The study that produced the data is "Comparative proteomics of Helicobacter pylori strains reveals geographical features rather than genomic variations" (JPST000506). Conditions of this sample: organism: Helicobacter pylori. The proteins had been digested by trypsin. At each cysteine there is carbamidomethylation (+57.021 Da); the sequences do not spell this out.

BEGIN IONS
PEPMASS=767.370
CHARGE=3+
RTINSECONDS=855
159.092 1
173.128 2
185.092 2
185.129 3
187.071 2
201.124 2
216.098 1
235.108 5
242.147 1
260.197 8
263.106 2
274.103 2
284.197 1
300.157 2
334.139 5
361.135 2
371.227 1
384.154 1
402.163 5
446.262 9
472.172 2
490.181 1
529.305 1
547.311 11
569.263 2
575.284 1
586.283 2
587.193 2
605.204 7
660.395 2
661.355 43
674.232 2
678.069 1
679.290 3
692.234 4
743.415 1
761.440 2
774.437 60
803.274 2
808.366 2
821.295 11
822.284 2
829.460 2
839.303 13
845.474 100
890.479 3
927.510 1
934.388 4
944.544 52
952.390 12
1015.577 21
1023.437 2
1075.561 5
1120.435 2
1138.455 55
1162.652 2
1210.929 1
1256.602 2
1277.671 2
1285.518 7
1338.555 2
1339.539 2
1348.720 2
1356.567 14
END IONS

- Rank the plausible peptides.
  - SGESEDSFIADFAVALNTGEIK [secure]

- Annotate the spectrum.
  185.129 internal IA
187.071 internal GE
216.098 internal NT
235.108 internal SF
260.197 y(2)
274.103 b(3)
284.197 internal VAL
300.157 internal IAD
334.139 internal ADF
361.135 b(4)
371.227 y(3)-H2O
402.163 internal NTGE
446.262 y(4)
472.172 b(5)-H2O
490.181 b(5)
529.305 y(5)-H2O
547.311 y(5)
587.193 b(6)-H2O
605.204 b(6)
661.355 y(6)
674.232 b(7)-H2O
692.234 b(7)
774.437 y(7)
821.295 b(8)-H2O
839.303 b(8)
845.474 y(8)
927.510 y(9)-NH3
934.388 b(9)-H2O
944.544 y(9)
952.390 b(9)
1015.577 y(10)
1023.437 b(10)
1120.435 b(11)-H2O
1138.455 b(11)
1162.652 y(11)
1277.671 y(12)
1285.518 b(12)
1338.555 b(13)-H2O
1348.720 y(13)
1356.567 b(13)